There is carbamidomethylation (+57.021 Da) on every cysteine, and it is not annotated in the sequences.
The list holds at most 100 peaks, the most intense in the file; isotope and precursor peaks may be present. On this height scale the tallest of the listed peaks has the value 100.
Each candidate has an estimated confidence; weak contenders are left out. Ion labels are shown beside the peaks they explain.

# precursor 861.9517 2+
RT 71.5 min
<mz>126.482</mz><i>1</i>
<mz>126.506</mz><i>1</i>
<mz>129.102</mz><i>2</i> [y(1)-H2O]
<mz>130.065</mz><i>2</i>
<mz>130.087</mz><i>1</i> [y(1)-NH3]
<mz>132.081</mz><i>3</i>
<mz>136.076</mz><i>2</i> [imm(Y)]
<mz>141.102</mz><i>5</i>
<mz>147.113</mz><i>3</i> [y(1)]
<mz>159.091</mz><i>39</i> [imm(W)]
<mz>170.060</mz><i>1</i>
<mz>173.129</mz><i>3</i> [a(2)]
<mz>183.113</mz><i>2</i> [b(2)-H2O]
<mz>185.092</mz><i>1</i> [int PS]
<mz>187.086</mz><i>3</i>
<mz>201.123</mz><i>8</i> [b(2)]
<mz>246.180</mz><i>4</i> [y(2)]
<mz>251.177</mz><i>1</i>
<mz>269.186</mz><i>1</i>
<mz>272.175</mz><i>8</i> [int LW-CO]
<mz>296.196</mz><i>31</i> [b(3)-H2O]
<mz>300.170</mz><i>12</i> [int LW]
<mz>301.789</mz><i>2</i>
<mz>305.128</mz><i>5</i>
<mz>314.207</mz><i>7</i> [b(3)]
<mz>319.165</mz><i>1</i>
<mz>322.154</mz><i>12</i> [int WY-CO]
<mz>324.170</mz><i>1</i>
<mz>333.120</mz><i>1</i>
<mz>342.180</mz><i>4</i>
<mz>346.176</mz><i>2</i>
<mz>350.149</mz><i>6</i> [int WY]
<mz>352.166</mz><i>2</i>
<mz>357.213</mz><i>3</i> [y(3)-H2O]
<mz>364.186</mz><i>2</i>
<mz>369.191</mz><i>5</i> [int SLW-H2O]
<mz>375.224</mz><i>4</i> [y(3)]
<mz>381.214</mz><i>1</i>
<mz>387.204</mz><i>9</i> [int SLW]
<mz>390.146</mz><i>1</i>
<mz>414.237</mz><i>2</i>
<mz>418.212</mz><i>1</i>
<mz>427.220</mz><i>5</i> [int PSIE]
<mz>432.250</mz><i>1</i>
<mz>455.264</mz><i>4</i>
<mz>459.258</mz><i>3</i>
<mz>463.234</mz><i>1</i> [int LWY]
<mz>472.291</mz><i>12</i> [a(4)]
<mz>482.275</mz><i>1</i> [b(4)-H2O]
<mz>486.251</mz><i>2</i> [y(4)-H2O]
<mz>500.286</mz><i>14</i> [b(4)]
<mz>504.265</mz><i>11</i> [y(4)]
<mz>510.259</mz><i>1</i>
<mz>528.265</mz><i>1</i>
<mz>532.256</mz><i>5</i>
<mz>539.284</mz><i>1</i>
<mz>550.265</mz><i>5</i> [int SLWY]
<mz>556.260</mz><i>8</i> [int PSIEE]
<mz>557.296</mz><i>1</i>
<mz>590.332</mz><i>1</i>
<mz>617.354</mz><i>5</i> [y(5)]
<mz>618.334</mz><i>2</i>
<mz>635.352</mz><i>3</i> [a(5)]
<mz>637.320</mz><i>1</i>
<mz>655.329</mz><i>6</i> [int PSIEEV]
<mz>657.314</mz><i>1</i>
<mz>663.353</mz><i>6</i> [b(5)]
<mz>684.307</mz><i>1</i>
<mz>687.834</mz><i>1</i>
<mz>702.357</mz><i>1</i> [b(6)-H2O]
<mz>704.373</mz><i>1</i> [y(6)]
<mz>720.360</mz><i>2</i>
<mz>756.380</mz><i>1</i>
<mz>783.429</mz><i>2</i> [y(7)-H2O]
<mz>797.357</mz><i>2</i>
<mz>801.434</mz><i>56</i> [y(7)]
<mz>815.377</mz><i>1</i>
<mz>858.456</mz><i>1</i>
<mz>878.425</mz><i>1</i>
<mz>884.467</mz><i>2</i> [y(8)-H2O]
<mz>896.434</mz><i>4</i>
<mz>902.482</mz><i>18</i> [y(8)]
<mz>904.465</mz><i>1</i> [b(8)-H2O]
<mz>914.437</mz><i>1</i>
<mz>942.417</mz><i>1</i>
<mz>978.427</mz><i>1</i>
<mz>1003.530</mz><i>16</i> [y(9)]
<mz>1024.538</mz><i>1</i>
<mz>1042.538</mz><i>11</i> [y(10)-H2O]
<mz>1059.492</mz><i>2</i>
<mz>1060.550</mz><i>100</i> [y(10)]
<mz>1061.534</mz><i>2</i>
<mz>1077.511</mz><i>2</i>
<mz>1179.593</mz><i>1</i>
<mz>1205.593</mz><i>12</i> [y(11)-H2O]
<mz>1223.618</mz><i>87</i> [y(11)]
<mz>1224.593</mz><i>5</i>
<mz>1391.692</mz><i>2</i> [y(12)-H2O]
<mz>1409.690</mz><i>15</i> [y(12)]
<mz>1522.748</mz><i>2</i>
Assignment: LSLWYGTTPSIEEVK (very high)
Molecular formula: C80H123N17O25; Matched intensity: 85%; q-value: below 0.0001; Species: Sordaria macrospora; Measured neutral mass: 1721.889 Da

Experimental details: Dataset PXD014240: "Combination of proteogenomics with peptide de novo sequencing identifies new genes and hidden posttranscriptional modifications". Source species: Sordaria macrospora. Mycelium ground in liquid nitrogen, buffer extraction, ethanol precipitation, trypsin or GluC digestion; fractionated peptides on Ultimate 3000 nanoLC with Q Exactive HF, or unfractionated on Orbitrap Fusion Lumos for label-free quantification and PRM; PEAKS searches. Experimental condition: strain: R19027 (wild type); genotype: wild type; genome: PRJNA391581; material: mycelium; time: 7 days; medium: BMM liquid medium; method: trypsin digestion, pH 8. Peptides were produced with trypsin as the protease.